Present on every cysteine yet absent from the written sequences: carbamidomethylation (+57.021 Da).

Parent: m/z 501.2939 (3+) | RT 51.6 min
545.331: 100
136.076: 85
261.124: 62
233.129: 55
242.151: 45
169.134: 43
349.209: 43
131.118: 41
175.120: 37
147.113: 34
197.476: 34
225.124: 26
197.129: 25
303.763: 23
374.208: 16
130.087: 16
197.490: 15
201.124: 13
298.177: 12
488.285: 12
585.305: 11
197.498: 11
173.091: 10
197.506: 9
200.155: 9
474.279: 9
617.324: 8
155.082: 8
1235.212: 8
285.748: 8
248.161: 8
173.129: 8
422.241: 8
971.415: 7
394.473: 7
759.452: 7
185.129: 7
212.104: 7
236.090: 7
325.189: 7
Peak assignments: 147.113: y1, 248.161: y2, 349.209: y3, 545.331: y5, 242.151: b2, 130.087: y1-NH3, 225.124: b2-NH3, 169.134: int(PV-CO), 173.129: int(VT-CO), 197.129: int(PV), 201.124: int(VT), 233.129: int(PY-CO), 261.124: int(PY), 298.177: int(PVT), 374.208: int(PYL), 136.076: Imm-Y
Best match: LQPYLQTLPVTTK (0.99)
Mods: none; Molecular formula: C70H116N16O20; Precursor error: +3.1 ppm; Intensity explained: 65%; Backbone bonds with an ion: 5 of 12; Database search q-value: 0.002; Protein match: Bactericidal permeability-increasing protein (BPI, A0A3Q2KYS2); Taxon: Equus caballus; Observed mass: 1500.860 Da

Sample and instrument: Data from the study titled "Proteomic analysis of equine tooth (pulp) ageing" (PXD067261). The sample is from Equus caballus. Recorded for this sample: material: dental pulp of cheek tooth; extract: guanidine hydrochloride extract. Protease used: trypsin. Acquisition instrument: Q Exactive HF.